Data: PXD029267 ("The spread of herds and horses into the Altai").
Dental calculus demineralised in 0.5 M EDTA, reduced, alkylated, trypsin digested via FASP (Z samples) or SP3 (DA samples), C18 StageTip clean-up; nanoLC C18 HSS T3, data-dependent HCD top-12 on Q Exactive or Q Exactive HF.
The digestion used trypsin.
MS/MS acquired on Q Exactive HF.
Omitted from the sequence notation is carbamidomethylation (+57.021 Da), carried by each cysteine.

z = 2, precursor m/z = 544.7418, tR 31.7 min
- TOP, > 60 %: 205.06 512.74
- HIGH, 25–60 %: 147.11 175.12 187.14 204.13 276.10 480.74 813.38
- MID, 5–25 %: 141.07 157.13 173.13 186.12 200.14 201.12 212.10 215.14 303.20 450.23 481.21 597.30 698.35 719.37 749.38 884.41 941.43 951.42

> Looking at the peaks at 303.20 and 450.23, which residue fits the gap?
The spacing comes out at 147.03. That corresponds to methionine (M) with oxidation, residue mass 147.04.

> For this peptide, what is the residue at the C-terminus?
K (lysine).

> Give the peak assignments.
y1 (147.11), y2 (204.13), y3 (303.20), y4 (450.23), y5 (597.30), y6 (698.35), y7 (813.38), y8 (884.41), y9 (941.43), b2 (205.06), b3 (276.10), y2-18 (186.12), y7-64 (749.38), b2-64 (141.07), b3-64 (212.10), p-64(2+) (512.74)

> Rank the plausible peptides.
M(+15.99)GADTFM(+15.99)VGK (firm, 99%)

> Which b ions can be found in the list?
b2 and b3.

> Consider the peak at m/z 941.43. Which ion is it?
That peak, m/z 941.43, is y9: the last 9 residues (GADTFMVGK), charge 1+.

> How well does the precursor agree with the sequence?
The calculated m/z comes out at 544.7412, for an error of +1.1 ppm.